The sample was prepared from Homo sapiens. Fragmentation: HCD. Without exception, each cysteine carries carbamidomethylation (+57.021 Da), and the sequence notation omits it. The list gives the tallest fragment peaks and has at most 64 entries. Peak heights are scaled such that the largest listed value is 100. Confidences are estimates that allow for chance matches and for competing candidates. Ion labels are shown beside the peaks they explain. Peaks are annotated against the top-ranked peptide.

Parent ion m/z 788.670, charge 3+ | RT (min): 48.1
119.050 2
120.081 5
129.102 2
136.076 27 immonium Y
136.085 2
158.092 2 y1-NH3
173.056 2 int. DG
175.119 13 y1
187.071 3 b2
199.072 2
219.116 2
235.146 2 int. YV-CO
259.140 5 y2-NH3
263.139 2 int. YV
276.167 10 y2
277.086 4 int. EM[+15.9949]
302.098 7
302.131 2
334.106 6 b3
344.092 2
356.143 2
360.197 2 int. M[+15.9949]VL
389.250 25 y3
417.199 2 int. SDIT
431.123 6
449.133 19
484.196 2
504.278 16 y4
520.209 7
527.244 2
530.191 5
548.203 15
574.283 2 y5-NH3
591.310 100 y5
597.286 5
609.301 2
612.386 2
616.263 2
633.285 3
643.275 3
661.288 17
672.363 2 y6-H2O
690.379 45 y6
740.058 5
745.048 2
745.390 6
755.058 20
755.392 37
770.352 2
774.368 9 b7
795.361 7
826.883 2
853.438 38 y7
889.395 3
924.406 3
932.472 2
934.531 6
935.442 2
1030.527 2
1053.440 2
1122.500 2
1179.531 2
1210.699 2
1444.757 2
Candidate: GEM[+15.9949]VLLDGGCESSCYVSDITR
Match confidence: favoured, 80%
Other contenders: GEM[+15.9949]VLDLGGCESSCYVSDITR [outside chance, 10%]
These differ by one swap of neighbours.
Precursor neutral mass: 2362.988 Da